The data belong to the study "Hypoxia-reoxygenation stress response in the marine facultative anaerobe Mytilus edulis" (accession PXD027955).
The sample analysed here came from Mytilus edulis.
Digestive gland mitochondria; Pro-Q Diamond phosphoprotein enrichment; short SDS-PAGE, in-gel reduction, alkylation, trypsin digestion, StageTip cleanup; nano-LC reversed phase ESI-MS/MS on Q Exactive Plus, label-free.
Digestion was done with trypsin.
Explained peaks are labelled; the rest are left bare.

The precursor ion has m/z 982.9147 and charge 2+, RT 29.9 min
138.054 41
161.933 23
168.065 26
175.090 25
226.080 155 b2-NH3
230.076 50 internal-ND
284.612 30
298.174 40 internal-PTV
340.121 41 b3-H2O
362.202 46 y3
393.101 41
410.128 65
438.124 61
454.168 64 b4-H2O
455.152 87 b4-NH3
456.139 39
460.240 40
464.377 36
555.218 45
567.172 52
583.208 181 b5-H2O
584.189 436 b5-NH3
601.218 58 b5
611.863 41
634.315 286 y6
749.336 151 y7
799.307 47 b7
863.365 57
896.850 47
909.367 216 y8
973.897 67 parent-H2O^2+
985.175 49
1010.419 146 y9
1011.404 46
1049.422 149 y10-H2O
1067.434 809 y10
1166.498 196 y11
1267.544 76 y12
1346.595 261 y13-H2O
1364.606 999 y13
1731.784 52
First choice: QNDNEPTVGTC[Carbamidomethyl]DGSQSQK (prob. 99%)
Mods: carbamidomethylation on C11
Intensity explained: 85%
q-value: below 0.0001
Source protein: GALNT (MEDL_14067, A0A8S3QRU4)
Position in protein: 581-598
Precursor neutral mass: 1963.815 Da
Stretches of unproven order: Q1-E5, G13-Q15, S16-K18